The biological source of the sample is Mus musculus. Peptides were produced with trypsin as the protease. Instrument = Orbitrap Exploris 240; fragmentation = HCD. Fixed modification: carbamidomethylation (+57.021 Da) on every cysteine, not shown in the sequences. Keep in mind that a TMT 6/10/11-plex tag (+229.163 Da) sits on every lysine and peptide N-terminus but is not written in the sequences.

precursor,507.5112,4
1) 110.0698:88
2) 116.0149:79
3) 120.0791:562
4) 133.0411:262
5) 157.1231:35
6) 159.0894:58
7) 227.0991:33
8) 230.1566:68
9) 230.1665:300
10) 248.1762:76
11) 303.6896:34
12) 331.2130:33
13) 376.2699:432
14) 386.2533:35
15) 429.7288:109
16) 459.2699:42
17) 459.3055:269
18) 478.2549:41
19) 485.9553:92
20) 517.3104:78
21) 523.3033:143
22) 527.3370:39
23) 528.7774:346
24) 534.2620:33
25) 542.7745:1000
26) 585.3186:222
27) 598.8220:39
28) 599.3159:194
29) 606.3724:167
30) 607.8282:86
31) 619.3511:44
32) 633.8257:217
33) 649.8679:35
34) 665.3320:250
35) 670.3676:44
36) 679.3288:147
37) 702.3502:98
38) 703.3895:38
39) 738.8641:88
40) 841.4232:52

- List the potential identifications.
  TQQDRPEICFM(+15.99)K
Estimated probability: 0.99

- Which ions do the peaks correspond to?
  542.77 is b_7²⁺; 120.08 is imm(F); 376.27 is y_1; 230.17 is intact tag; 459.31 is y_2-CH4SO; 133.04 is imm(C(cam)); 599.32 is b_8²⁺; 606.37 is y_3-CH4SO; 679.33 is b_9²⁺; 523.30 is y_2; 429.73 is b_5²⁺; 702.35 is b_4; 841.42 is b_5-NH3; 670.37 is y_3; 459.27 is b_2; 478.25 is b_6²⁺; 227.10 is int. PE; 534.26 is b_7-NH3²⁺; 331.21 is b_1